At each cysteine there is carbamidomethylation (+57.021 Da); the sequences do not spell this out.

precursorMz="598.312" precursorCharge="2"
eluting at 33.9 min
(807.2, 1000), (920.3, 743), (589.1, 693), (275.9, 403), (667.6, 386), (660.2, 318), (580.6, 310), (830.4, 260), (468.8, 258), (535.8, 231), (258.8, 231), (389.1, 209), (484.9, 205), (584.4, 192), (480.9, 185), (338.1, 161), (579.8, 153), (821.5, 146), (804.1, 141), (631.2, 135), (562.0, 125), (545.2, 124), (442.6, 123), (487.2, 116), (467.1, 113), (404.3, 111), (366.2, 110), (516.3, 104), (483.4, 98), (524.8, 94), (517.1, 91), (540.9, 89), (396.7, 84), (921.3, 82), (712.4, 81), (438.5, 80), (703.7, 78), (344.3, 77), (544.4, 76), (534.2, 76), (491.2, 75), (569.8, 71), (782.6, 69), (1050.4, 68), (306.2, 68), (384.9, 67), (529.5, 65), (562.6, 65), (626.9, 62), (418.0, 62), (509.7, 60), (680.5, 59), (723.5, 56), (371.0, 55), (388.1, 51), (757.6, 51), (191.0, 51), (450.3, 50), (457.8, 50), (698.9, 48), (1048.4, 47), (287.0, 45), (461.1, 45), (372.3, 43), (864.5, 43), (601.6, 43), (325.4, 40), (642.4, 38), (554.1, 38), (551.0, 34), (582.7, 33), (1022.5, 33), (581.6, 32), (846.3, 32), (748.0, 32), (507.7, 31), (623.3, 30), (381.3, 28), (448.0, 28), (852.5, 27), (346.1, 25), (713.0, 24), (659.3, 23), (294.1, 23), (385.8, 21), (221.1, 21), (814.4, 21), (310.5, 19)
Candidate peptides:
#1 M[Oxidation]KIRDM[Oxidation]LEK (0.95)
Modified residues: oxidation on M1 and oxidation on M6
Formula: C49H90N14O16S2
Calculated mass: 1194.6101 Da
Explained intensity: 37%
Backbone bonds with an ion: 5 of 8
From protein: Methylenetetrahydrofolate reductase (C8U37_12423, A0A2T5IBA6)
Position in protein: 1-9
Measured neutral mass: 1194.609 Da
Peaks accounted for: y2 or b2 (275.9) | b3 or y3 (389.1) | y6^2 or b6^2 (404.3) | y8^2 (524.8) | b4 (545.2) | precursor-18^2 (589.1) | b5 (660.2) | y6 (807.2) | y7 (920.3) | y7 13C (921.3) | y8 (1048.4)

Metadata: The sample was taken from Trichococcus patagoniensis. Sample details: strain: DSM 18806T; material: cells; treatment: growth at 30 °C; extract: French press lysate, in-gel tryptic digest; fraction: gel slice b. The proteins were cleaved with trypsin. Acquired on LTQ Orbitrap with CID. Fragment m/z values are accurate only to about 0.5.